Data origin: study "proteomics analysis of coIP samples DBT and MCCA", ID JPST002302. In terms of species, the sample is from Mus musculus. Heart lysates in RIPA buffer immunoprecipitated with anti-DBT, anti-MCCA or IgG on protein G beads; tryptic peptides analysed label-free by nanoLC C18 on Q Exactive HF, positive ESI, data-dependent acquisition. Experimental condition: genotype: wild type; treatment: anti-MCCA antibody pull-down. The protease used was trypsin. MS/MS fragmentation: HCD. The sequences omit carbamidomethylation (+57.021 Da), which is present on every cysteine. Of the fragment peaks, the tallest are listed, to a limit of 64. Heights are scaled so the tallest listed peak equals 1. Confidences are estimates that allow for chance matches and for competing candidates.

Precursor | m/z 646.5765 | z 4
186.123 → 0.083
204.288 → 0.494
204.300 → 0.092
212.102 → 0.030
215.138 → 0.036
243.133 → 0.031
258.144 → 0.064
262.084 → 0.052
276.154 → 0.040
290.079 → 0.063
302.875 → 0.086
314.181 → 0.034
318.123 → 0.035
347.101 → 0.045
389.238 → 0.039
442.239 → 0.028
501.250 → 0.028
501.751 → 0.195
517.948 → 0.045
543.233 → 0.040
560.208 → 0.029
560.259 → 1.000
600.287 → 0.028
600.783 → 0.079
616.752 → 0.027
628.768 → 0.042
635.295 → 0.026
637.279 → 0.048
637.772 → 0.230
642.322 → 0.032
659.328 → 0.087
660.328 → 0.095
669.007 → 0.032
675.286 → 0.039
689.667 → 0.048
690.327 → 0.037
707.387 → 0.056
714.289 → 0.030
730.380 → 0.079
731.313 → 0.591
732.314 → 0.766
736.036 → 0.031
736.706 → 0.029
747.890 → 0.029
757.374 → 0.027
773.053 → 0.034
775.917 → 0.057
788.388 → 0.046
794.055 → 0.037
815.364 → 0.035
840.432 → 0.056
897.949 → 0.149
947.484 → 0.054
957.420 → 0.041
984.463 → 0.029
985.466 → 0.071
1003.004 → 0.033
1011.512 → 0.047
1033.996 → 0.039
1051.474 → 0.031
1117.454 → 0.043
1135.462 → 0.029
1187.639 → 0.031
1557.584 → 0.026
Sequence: GKQTM[+15.9949]QVDEHARPQTTLEQLQ[+0.9840]K (confidence 0.90)
Calculated mass: 2582.2759 Da
Share of listed intensity explained: 15%
Bonds covered: 11 of 21
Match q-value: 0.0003
Protein: 3-ketoacyl-CoA thiolase, mitochondrial (Acaa2, Q8BWT1)
Location: 213-234
Residues whose order the peaks leave open: G1-K2, T4-M5, A11-E18, Q21-K22
Peak annotations:
186.123 b2
258.144 y2-H2O
276.154 y2
314.181 b3
389.238 y3
642.322 parent-NH3++++
689.667 b18+++
690.327 b6
707.387 y12++
757.374 y19+++
775.917 y13++
840.432 y14++
897.949 y15++
947.484 y16++
1003.004 y17-NH3++
1011.512 y17++
1033.996 b18++